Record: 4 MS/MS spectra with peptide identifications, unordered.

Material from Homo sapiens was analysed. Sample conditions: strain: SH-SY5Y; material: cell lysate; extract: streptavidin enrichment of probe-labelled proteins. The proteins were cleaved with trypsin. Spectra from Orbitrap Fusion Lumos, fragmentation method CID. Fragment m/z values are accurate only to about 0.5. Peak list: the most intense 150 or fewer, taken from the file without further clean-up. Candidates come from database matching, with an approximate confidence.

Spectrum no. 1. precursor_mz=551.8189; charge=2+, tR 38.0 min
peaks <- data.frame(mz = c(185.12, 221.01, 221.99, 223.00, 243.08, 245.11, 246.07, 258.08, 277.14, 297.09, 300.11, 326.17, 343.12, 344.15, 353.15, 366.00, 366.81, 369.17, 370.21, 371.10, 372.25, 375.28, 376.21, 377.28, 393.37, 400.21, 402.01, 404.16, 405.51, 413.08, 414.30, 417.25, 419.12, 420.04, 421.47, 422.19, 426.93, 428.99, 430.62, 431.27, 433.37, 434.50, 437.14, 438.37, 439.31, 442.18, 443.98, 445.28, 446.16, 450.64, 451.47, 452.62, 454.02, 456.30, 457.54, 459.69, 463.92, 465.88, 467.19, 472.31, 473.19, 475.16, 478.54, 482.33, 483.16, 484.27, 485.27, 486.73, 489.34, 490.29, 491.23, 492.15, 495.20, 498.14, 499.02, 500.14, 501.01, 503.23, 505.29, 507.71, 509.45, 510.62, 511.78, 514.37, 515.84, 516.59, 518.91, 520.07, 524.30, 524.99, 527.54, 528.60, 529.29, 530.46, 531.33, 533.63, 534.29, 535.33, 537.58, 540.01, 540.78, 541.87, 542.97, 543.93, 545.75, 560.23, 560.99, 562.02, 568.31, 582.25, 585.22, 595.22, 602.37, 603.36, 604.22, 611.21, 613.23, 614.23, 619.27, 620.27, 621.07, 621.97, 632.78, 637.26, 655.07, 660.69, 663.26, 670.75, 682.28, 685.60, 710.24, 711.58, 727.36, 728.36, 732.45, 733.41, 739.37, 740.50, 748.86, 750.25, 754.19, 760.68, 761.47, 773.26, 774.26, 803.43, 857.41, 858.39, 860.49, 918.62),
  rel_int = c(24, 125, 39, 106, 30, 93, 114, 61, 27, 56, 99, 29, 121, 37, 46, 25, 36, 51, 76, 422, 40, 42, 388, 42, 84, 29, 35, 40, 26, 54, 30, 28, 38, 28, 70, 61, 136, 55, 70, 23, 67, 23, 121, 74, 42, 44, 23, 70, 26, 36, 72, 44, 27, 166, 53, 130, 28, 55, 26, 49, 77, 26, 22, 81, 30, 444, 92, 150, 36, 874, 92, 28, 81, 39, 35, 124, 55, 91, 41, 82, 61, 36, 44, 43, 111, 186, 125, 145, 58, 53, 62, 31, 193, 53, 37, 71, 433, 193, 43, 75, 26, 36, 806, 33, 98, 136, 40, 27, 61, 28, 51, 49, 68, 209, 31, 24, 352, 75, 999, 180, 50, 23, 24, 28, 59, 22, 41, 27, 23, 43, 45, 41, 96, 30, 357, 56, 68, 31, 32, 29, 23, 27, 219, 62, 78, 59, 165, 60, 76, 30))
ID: IADAIENK(+229.16)
Probability: 0.99
Other contenders: none
Fragment matches:
185.12: b2
300.11: b3
343.12: a4
353.15: b4-H2O
371.10: b4
372.25: b4 iso1
376.21: y1
377.28: y1 iso1
459.69: y6 2+
484.27: b5
485.27: b5 iso1
490.29: y2
491.23: y2 iso1
495.20: y7 2+
542.97: precursor-H2O 2+
595.22: b6-H2O
613.23: b6
614.23: b6 iso1
619.27: y3
620.27: y3 iso1
710.24: b7-NH3
727.36: b7
728.36: b7 iso1
732.45: y4
733.41: y4 iso1
803.43: y5

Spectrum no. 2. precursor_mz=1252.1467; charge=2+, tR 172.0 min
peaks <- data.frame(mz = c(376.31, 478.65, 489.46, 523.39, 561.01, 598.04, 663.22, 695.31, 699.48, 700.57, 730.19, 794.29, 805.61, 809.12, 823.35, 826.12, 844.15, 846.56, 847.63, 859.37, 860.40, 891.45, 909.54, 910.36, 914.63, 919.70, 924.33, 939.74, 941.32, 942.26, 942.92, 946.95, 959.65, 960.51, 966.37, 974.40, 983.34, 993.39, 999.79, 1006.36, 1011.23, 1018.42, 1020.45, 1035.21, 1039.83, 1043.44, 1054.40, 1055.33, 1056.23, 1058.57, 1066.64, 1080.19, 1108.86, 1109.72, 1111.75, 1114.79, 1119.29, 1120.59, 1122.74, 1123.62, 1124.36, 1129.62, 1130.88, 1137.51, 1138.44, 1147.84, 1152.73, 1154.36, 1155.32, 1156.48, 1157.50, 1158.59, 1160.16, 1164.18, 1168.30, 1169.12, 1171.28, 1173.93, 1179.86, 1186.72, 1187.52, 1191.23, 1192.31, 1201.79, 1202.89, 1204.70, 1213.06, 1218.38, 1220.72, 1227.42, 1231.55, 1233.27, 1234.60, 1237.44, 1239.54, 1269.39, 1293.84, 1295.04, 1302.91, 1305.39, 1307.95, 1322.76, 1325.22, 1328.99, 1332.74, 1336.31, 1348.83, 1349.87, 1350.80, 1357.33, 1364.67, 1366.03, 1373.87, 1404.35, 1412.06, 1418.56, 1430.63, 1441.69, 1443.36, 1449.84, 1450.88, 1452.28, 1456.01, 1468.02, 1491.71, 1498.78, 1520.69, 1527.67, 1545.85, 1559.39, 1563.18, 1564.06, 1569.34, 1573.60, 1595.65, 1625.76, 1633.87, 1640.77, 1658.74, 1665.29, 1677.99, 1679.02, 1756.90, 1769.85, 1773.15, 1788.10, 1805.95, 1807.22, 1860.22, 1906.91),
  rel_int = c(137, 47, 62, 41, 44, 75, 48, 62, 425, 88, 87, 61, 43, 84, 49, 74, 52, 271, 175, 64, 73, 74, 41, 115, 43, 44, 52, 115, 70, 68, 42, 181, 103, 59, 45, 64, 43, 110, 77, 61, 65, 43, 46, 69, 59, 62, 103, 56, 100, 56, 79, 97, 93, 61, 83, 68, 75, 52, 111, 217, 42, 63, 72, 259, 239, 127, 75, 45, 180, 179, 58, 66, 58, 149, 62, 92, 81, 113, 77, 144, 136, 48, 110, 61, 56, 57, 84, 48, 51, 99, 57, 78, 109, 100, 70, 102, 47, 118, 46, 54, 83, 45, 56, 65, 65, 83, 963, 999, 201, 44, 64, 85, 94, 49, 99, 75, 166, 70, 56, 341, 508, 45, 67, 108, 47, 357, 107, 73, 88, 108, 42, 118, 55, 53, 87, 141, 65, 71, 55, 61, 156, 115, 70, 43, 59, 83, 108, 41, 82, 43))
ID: FGYDDDLDLTPEYLFPLLK(+229.16)
Probability: 0.99
Other contenders: none
Fragment matches:
376.31: y1
489.46: y2
695.31: b6-H2O
699.48: y4
700.57: y4 iso1
846.56: y5
847.63: y5 iso1
941.32: b8
959.65: y6
960.51: y6 iso1
1054.40: b9
1055.33: b9 iso1
1122.74: y7
1137.51: b10-H2O
1234.60: b11-H2O
1348.83: y9
1349.87: y9 iso1
1449.84: y10
1677.99: y12
1679.02: y12 iso1

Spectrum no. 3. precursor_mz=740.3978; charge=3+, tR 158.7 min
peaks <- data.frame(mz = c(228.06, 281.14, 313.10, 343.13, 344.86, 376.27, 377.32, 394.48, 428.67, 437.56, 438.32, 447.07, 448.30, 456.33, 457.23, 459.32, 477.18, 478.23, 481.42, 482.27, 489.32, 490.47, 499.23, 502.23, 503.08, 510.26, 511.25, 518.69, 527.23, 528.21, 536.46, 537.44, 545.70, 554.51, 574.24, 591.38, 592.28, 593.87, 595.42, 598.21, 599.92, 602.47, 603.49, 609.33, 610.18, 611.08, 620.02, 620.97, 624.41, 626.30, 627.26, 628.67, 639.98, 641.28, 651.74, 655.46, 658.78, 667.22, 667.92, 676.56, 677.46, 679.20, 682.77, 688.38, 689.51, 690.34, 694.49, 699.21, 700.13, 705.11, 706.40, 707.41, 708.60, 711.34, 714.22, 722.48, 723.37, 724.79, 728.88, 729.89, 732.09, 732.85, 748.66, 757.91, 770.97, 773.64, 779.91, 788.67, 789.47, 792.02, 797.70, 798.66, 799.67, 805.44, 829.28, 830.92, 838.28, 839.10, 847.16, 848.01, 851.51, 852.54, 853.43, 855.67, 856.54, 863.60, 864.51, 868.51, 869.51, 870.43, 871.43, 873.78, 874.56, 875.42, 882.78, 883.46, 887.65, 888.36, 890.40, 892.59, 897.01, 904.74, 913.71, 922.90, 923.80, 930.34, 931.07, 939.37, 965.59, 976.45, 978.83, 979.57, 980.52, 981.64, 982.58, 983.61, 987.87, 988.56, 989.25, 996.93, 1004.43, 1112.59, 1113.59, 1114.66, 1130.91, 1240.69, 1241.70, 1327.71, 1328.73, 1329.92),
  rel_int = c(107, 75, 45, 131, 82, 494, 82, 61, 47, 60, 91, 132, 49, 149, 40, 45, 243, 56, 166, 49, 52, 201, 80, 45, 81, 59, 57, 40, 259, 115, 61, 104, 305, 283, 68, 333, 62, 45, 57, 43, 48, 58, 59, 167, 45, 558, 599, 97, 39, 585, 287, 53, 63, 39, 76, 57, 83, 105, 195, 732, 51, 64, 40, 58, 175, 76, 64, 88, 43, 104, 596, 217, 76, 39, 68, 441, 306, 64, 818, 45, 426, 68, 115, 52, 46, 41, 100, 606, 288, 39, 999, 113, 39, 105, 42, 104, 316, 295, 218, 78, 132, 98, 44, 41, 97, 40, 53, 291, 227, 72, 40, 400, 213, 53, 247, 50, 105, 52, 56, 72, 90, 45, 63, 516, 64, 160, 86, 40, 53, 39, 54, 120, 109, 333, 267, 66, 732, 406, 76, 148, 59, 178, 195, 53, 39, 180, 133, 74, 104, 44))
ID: NLDLAVLELMQSSVDNTK(+229.16)
Probability: 0.99
Other contenders: none
Fragment matches:
228.06: b2
343.13: b3
376.27: y1
377.32: y1 iso1
456.33: b4
457.23: b4 iso1
459.32: y2-H2O
477.18: y2
478.23: y2 iso1
490.47: y7 2+
510.26: b5-NH3
527.23: b5
528.21: b5 iso1
554.51: y8 2+
591.38: y3
592.28: y3 iso1
609.33: b6-NH3
610.18: b6-NH3 iso1
620.02: y9 2+
626.30: b6
627.26: b6 iso1
676.56: y10 2+
688.38: y4-H2O
706.40: y4
707.41: y4 iso1
797.70: y12 2+
805.44: y5
847.16: y13 2+
868.51: b8
882.78: y14 2+
892.59: y6
922.90: b17 2+
979.57: y7
981.64: b9
1112.59: b10
1240.69: b11
1241.70: b11 iso1
1327.71: b12

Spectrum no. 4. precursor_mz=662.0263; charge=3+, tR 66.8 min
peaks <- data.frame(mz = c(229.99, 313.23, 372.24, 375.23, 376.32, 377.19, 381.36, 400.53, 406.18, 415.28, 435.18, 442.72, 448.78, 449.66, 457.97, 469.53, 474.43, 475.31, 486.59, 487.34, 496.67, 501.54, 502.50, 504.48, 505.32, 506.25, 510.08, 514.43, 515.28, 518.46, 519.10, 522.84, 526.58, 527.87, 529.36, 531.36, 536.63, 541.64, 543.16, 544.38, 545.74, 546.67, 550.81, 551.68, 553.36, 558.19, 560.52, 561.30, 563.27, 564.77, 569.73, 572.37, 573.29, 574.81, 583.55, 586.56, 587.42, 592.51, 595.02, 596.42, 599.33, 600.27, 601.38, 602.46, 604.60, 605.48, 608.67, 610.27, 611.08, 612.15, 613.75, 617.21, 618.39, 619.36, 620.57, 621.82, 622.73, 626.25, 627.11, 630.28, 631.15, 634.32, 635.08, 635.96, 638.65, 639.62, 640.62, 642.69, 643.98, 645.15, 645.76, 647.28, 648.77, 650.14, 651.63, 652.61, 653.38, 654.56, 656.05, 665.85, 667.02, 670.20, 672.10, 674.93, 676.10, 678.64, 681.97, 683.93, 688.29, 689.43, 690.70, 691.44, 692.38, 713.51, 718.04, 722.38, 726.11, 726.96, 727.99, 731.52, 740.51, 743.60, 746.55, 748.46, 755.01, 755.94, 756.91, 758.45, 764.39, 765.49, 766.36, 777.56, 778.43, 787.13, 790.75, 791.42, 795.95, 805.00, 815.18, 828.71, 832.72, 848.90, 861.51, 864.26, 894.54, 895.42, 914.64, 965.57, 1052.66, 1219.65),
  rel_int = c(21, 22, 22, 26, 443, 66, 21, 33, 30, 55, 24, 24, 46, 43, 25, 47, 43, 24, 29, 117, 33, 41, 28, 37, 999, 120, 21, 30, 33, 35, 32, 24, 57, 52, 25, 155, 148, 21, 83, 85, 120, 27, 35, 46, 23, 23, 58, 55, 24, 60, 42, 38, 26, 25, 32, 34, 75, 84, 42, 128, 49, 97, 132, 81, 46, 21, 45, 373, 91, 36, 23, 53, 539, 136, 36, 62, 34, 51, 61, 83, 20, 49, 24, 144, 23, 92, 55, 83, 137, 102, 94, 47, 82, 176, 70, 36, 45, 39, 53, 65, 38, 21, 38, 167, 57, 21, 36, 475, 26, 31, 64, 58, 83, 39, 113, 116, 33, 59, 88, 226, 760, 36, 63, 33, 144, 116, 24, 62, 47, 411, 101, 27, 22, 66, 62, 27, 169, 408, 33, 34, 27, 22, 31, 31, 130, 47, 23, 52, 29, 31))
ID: (+229.16)-DQMEK(+229.16)EM(+15.99)LEK(+229.16)
Probability: 0.85
Other contenders: another sequence or form (confidence 0.15)
Fragment matches:
376.32: y1
377.19: y1 iso1
487.34: y2-H2O
505.32: y2
506.25: y2 iso1
545.74: b5 2+
601.38: y3-NH3 or b6-H2O 2+
610.27: b6 2+
618.39: y3
619.36: y3 iso1
674.93: b7-H2O 2+
683.93: b7 2+
731.52: b8-H2O 2+
740.51: b8 2+
765.49: y4
766.36: y4 iso1
795.95: b9-H2O 2+
805.00: b9 2+
894.54: y5
895.42: y5 iso1
1219.65: b6